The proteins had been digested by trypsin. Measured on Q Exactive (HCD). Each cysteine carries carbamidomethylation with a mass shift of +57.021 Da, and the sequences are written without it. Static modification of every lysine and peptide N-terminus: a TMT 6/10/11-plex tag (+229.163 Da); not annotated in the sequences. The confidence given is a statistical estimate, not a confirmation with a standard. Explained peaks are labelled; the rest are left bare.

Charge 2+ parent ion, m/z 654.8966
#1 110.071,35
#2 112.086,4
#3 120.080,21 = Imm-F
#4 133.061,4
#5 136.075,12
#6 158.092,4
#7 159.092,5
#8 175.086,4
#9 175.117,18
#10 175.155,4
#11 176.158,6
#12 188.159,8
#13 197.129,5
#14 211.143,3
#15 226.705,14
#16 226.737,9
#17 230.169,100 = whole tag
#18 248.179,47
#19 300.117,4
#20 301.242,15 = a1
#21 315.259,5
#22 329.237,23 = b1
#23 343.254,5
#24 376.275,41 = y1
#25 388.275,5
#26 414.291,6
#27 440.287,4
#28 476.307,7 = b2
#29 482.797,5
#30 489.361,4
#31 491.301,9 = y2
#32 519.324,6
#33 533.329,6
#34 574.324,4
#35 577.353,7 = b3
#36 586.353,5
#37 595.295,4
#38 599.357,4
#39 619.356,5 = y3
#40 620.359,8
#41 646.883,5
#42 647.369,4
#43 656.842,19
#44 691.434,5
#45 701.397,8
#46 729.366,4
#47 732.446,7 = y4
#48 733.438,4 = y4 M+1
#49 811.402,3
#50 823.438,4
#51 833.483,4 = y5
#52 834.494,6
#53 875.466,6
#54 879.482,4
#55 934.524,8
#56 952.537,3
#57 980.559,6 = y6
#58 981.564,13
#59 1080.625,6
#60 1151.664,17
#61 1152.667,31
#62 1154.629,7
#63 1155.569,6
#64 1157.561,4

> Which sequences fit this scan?
VFTLQDK, near certain, 99%

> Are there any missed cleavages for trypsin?
Missed cleavages: none.